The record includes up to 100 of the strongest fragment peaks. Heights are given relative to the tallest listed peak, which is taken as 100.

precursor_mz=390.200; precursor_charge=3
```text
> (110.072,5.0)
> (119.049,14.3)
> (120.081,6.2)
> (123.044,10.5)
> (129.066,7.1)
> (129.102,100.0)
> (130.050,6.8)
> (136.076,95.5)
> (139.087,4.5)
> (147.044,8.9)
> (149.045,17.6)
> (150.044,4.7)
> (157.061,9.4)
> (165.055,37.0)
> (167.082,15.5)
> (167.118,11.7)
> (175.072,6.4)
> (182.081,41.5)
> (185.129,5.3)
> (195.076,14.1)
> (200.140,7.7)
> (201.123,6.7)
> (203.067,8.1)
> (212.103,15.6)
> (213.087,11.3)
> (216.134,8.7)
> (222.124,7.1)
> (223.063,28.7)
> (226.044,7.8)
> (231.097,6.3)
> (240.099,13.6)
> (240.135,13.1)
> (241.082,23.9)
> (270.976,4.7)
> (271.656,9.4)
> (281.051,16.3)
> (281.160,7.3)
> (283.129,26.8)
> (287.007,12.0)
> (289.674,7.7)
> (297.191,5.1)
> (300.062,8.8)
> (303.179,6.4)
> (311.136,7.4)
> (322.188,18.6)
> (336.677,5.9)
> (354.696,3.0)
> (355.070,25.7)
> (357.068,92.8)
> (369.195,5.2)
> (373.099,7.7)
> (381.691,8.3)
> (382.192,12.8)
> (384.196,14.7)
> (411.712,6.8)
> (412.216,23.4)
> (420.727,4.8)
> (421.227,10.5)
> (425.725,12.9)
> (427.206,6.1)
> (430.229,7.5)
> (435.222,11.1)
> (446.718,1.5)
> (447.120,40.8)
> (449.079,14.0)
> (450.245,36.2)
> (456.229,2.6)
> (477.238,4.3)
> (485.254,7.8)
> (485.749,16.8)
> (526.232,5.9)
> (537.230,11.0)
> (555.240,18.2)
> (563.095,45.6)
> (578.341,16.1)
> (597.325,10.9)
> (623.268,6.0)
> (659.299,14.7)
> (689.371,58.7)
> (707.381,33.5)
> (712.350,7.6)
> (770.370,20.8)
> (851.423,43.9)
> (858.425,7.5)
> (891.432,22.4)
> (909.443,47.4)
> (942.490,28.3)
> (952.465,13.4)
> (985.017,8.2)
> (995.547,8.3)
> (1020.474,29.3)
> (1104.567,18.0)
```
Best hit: QEAKDSKVTY
Assignment confidence: almost certain
Modifications: none
Formula: C50H81N13O19
Calculated monoisotopic mass: 1167.5772 Da
Share of listed intensity explained: 23%
Backbone bonds with an ion: 6 of 9
Protein: NBAS subunit of NRZ tethering complex (NBAS, A2RRP1)
Precursor neutral mass: 1167.578 Da
Annotation: imm Y at 136.076, y1 at 182.081, y2 at 283.129, b2-NH3 at 241.082, y7-NH3^2 at 412.216, b7-NH3 at 770.370, b5-NH3 at 555.240, b9-NH3^2 at 485.749, precursor-H2O^3 at 384.196, b6 at 659.299, b2-H2O at 240.099, b8-NH3^2 at 435.222, y5 at 597.325, b9-H2O^2 at 485.254, y6 at 712.350, internal DSKV at 430.229, b3-H2O at 311.136, y7^2 at 420.727
Probable second peptide in the scan: EESDEKQRF (3+), giving y2 at 322.188, y3 at 450.245, y4 at 578.341, y5 at 707.381, y7 at 909.443

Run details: The sample was obtained from Homo sapiens. Conditions of this sample: material: primary tumor tissue (rectum); clinical group: rectum adenocarcinoma; extract: HLA class I peptides (W6/32 immunoprecipitation). Sample preparation did not include digestion with a protease. Instrument for these spectra: Orbitrap Ascend.